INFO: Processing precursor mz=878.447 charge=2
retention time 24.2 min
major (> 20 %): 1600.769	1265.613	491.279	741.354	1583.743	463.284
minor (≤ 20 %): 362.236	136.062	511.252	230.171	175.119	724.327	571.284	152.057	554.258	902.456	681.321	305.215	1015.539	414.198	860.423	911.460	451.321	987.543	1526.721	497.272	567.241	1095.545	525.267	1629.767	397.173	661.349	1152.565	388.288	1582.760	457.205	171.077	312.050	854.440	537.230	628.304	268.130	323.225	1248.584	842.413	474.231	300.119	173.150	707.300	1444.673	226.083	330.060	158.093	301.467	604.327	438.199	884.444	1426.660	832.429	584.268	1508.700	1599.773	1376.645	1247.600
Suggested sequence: (+304.21)-GEP(+15.99)GPSGLP(+15.99)GPP(+15.99)GER
How sure: 0.75
Precursor neutral mass: 1754.879 Da
Ion assignments:
| m/z | ion |
|---|---|
| 158.093 | y1-NH3 |
| 171.077 | int P(+15.99)G |
| 175.119 | y1 |
| 268.130 | int P(+15.99)GP |
| 300.119 | int EP(+15.99)G |
| 305.215 | whole tag |
| 362.236 | b1 |
| 397.173 | int EP(+15.99)GP |
| 438.199 | int P(+15.99)GPP(+15.99)G |
| 457.205 | y4-NH3 |
| 463.284 | a2 |
| 474.231 | y4 |
| 491.279 | b2 |
| 525.267 | int P(+15.99)GPSGL |
| 554.258 | y5-NH3 |
| 567.241 | int P(+15.99)GPP(+15.99)GE |
| 571.284 | y5 |
| 604.327 | b3 |
| 628.304 | y6 |
| 661.349 | b4 |
| 724.327 | y7-NH3 |
| 741.354 | y7 |
| 854.440 | y8 |
| 884.444 | b7-H2O |
| 902.456 | b7 |
| 911.460 | y9 |
| 987.543 | a8 |
| 1015.539 | b8 |
| 1095.545 | y11 |
| 1152.565 | y12 |
| 1247.600 | y13-H2O |
| 1248.584 | y13-NH3 |
| 1265.613 | y13 |
| 1376.645 | y14-H2O |

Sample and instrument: Source organism: Mus musculus. Recorded for this sample: run type: fraction series; material: leukemia cells from xenograft; health: CRLF2-rearranged Ph-like B-cell acute lymphoblastic leukemia; treatment: ruxolitinib in vivo; extract: TiO2 phosphopeptide enrichment; mixed channels: ruxolitinib 0, 3, 7, 28, 56 days in two xenograft models; fraction: 4. Enzymatic digestion was performed using trypsin. Instrument and fragmentation method: Q Exactive HF, HCD.